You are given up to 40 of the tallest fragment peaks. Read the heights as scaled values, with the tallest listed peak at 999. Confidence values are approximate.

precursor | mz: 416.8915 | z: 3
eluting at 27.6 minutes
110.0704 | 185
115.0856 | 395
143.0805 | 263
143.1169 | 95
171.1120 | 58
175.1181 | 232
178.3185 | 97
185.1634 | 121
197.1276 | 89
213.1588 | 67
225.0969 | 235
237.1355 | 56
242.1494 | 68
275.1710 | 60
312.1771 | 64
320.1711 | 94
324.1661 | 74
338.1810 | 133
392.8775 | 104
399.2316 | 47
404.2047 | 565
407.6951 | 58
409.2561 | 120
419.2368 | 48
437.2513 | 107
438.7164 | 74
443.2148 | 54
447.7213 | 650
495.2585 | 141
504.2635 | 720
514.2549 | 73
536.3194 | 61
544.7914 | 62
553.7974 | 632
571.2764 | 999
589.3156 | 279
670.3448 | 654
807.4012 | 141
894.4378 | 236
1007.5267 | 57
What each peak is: 175.1181 [y(1)], 312.1771 [y(2)], 443.2148 [y(3)], 514.2549 [y(4)], 571.2764 [y(5)], 670.3448 [y(6)], 807.4012 [y(7)], 404.2047 [y(7) 2+], 894.4378 [y(8)], 447.7213 [y(8) 2+], 1007.5267 [y(9)], 504.2635 [y(9) 2+], 553.7974 [y(10) 2+], 589.3156 [y(11) 2+], 143.0805 [b(2)], 242.1494 [b(3)], 438.7164 [y(8)-H2O 2+], 495.2585 [y(9)-H2O 2+], 544.7914 [y(10)-H2O 2+], 115.0856 [a(2)], 143.1169 [int. AV-CO], 171.1120 [int. AV], 185.1634 [int. VL-CO], 213.1588 [int. VL], 225.0969 [int. SH], 237.1355 [int. HV], 320.1711 [int. LSH-H2O], 324.1661 [int. SHV], 338.1810 [int. LSH], 437.2513 [int. VLSH], 110.0704 [Imm-H]
Interpretation: AAVLSHVGAMHR
Confidence in the match: 99%
PTMs: none; Calculated monoisotopic mass: 1247.6557 Da; Backbone bonds with an ion: 11 of 11; Precursor neutral mass: 1247.653 Da

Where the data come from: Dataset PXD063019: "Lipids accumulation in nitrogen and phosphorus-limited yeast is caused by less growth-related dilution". Organisms in this study: Yarrowia lipolytica and Rhodotorula toruloides. The sample: strain: IFO0880; material: cells; method: label-free data-dependent acquisition, Orbitrap Fusion Lumos. The protein sample was treated with trypsin for digestion. Fragmented by HCD.